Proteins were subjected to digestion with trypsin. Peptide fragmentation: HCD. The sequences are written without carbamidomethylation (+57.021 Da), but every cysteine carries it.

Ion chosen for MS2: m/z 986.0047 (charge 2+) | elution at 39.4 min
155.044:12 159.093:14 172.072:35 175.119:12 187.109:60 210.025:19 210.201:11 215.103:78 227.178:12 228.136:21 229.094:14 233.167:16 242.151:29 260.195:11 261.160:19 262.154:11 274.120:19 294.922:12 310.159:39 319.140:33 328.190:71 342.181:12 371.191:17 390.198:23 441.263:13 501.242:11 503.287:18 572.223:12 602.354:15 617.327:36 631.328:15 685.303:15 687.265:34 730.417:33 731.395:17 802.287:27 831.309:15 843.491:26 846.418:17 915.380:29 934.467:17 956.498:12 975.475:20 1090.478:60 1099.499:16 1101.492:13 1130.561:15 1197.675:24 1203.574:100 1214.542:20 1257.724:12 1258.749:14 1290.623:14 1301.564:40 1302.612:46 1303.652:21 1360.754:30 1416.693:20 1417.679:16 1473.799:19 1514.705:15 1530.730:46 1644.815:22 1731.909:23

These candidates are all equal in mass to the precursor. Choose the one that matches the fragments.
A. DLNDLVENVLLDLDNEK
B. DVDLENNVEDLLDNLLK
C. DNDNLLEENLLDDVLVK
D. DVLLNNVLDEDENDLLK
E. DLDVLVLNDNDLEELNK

D = DVLLNNVLDEDENDLLK.

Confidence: almost certain, 99%
What each peak is: 187.109 (a2); 215.103 (b2); 260.195 (y2); 328.190 (b3); 441.263 (b4); 602.354 (y5); 731.395 (y6); 846.418 (y7); 975.475 (y8); 1090.478 (y9); 1203.574 (y10); 1416.693 (y12); 1530.730 (y13)